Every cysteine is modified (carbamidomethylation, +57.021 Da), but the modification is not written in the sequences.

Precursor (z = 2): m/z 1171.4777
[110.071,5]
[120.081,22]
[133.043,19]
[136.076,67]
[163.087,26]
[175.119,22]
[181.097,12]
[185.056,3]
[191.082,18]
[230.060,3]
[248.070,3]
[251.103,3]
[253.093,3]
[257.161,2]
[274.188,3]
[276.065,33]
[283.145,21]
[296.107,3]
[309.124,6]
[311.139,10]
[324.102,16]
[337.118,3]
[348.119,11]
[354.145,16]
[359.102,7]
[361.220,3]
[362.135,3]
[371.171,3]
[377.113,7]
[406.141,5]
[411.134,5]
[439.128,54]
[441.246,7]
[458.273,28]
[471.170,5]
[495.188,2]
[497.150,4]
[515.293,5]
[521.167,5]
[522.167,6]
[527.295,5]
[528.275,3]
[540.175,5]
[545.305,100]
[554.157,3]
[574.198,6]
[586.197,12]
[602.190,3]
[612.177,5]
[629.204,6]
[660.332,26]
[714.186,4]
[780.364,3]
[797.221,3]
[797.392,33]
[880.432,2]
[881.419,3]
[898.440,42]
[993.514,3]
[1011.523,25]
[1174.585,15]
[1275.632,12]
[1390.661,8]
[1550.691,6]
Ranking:
1) [+43.0058]-FYCDYCDTYLTHDSPSVR: 0.99
PTMs: carbamylation on the N-terminus
Elemental formula: C101H140N26O35S2
Calculated monoisotopic mass: 2340.9416 Da
Intensity explained: 82%
Bonds covered: 16 of 17
Species: Homo sapiens
Measured neutral mass: 2340.941 Da
Residues whose order the peaks leave open: C3-D4
Identified fragments: y1 (175.119), y2 (274.188), y3 (361.220), y4 (458.273), y5 (545.305), y6 (660.332), y7 (797.392), y8 (898.440), y9 (1011.523), y10 (1174.585), y11 (1275.632), y12 (1390.661), y13 (1550.691), b1 (191.082), b2 (354.145), b4 (629.204), y2-NH3 (257.161), y4-NH3 (441.246), y5-H2O (527.295), y5-NH3 (528.275), y7-NH3 (780.364), y8-H2O (880.432), y8-NH3 (881.419), y9-H2O (993.514), a1 (163.087), internal-CD-CO (248.070), internal-HD (253.093), internal-CD (276.065), internal-YC-CO (296.107), internal-YC (324.102), internal-CDT-H2O (359.102), internal-CDT (377.113), internal-YCD (439.128), internal-YCDT (540.175), internal-DYCD (554.157), internal-YCDY (602.190), imm H (110.071), imm F (120.081), imm C(cam) (133.043), imm Y (136.076)

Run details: The origin of the sample is Homo sapiens. The sample: clinical group: histologically normal; time: adult; material: CD4+ T cells; extract: basic reversed-phase peptide fractionation; method: basic reversed-phase fractionation, LTQ Orbitrap Velos; fraction: 02. Proteins were digested with trypsin. Note that fragmentation was by HCD.